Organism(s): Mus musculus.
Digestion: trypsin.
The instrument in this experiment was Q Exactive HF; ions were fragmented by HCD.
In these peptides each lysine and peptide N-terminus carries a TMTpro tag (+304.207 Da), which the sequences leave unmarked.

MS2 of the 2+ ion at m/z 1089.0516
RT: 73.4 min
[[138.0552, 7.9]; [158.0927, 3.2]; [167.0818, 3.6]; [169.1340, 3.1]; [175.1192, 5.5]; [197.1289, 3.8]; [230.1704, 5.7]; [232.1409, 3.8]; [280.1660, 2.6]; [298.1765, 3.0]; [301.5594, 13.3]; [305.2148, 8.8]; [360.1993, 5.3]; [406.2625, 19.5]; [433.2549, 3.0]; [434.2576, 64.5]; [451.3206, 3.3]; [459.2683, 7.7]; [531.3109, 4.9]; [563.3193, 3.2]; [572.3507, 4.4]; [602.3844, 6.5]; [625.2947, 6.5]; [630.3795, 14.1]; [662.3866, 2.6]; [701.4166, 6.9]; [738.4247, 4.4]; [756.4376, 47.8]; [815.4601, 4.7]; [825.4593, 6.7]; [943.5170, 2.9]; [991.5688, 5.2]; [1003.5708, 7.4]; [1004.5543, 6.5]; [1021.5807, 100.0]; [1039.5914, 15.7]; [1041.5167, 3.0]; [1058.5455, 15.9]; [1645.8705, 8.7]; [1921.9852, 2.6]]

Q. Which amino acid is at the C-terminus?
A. R, arginine.

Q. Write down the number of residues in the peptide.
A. 17 residues long.

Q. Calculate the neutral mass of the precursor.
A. The m/z less the proton mass (1.00728), all multiplied by 2, is 2176.089 Da.

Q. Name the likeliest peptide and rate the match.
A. EPVANQDPVS(+79.97)PSLVQGR [firm, 98%]

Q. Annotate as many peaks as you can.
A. {"158.0927": "y1-NH3", "169.1340": "internal PV-CO", "175.1192": "y1", "197.1289": "internal PV", "232.1409": "y2", "280.1660": "internal PSL-H2O", "298.1765": "internal PSL", "305.2148": "intact tag", "360.1993": "y3", "406.2625": "a1", "434.2576": "b1", "459.2683": "y4", "531.3109": "b2", "572.3507": "y5", "602.3844": "a3", "625.2947": "internal PVANQD", "630.3795": "b3", "701.4166": "b4", "738.4247": "y7-H2O", "756.4376": "y7", "815.4601": "b5", "825.4593": "y8-H3PO4", "943.5170": "b6", "1021.5807": "y10-H3PO4", "1041.5167": "b7-NH3", "1058.5455": "b7", "1645.8705": "y16-H3PO4"}

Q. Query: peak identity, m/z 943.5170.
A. The ion observed at m/z 943.5170 is b6. It represents the first 6 residues (EPVANQ), charge 1+.